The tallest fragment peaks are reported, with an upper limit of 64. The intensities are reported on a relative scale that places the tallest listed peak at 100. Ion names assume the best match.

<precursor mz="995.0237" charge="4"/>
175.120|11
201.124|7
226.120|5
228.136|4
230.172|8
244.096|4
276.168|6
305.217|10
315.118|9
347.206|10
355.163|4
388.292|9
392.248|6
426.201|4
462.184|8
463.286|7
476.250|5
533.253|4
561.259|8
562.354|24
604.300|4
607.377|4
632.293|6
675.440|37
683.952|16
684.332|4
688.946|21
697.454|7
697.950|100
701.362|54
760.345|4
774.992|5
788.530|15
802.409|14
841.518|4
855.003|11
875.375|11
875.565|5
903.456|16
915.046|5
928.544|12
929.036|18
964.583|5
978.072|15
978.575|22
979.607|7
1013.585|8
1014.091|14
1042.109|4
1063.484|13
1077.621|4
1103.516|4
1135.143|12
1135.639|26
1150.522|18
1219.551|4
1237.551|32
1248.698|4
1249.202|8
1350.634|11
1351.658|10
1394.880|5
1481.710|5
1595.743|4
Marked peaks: 175.120 is y1 +R, 276.168 is y2 +T, 347.206 is y3 +A, 476.250 is y4 +E, 604.300 is y5 +Q, 701.362 is y6 +P, 802.409 is y7 +T, 903.456 is y8 +T, 1063.484 is y9 +C(+57.02), 1150.522 is y10 +S, 1237.551 is y11 +S, 1350.634 is y12 +L, 1595.743 is y14 +NM, 392.248 is b1 +(+304.21)-S, 463.286 is b2 +A, 562.354 is b3 +V, 675.440 is b4 +L, 788.530 is b5 +I, 875.565 is b6 +S, 1394.880 is b8 +SK(+304.21), 697.950 is b8++, 774.992 is b10++ +PG, 855.003 is b11++ +C(+57.02), 928.544 is b12++ +F, 978.072 is b13++ +V, 1013.585 is b14++ +A, 1042.109 is b15++ +G, 1077.621 is b16++ +A, 1135.143 is b17++ +D, 1248.698 is b19++ +IN, 684.332 is y6-NH3, 1219.551 is y11-H2O, 688.946 is b8-H2O++, 201.124 is internal-IS, 226.120 is internal-PQ, 228.136 is internal-IN, 244.096 is internal-GAD, 355.163 is internal-PQE, 426.201 is internal-PQEA, 462.184 is internal-PGC(+57.02)F, 607.377 is internal-SSK(+304.21), 632.293 is internal-PGC(+57.02)FVA, 305.217 is whole tag, 978.575 is b13++ M+1, 1014.091 is b14++ M+1, 1135.639 is b17++ M+1, 1249.202 is b19++ M+1
Rank 1: (+304.21)-SAVLISSK(+304.21)PGC(+57.02)FVAGADINMLSSC(+57.02)TTPQEATR [very strong]
Mods: a TMTpro tag on the N-terminus, a TMTpro tag on K8, carbamidomethylation on C11 and carbamidomethylation on C24 | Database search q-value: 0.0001 | Protein: Trifunctional enzyme subunit alpha, mitochondrial (Hadha, Q8BMS1) | Protein positions: 87-118 | Observed mass: 3976.066 Da | Residues the ladder does not order: S7-K8, P9-G10

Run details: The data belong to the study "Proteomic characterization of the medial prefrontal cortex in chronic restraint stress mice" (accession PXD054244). In terms of species, the sample is from Mus musculus. Conditions of this sample: material: medial prefrontal cortex. The protease here was trypsin. Spectra from Orbitrap Fusion Lumos.